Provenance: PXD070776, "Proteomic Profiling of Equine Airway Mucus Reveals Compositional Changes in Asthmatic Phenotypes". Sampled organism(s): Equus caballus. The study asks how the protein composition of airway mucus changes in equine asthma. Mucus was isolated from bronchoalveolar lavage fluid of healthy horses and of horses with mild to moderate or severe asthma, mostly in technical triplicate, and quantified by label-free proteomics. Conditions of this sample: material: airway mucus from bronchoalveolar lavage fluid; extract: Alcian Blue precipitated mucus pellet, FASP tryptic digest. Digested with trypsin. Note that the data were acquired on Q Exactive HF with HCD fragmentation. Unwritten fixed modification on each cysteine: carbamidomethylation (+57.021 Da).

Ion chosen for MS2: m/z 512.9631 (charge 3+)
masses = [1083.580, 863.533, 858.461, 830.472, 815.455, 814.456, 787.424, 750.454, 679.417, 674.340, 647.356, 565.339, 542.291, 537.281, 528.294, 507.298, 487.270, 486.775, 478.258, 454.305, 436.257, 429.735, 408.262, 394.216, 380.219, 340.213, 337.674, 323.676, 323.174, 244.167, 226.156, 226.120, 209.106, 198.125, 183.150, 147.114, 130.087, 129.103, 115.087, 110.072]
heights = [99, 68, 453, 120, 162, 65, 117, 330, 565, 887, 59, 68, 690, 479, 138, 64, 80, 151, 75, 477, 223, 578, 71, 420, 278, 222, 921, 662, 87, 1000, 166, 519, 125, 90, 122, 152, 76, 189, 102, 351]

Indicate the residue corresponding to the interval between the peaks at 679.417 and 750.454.
Gap of 71.037 observed, consistent with residue mass 71.037 for alanine (A).

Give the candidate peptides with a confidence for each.
#1 APRPDHLAPQPLPK (0.99)

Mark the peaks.
immonium H at 110.07 | y1-H2O at 129.10 | y1-NH3 at 130.09 | y1 at 147.11 | int. PQ-CO at 198.13 | int. PQ at 226.12 | y2-H2O at 226.16 | y2 at 244.17 | int. PQP at 323.17 | b6++ at 337.67 | y6++ at 340.21 | b7++ at 394.22 | b8++ at 429.74 | int. PQPL at 436.26 | y4 at 454.31 | b9++ at 478.26 | b5 at 537.28 | b10++ at 542.29 | y5-NH3 at 565.34 | b12++ at 647.36 | b6 at 674.34 | y6 at 679.42 | y7 at 750.45 | b7 at 787.42 | a8 at 830.47 | b8 at 858.46 | y8 at 863.53 | b10 at 1083.58

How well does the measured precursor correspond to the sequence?
The deviation from the calculated m/z of 512.9597 is +6.6 ppm.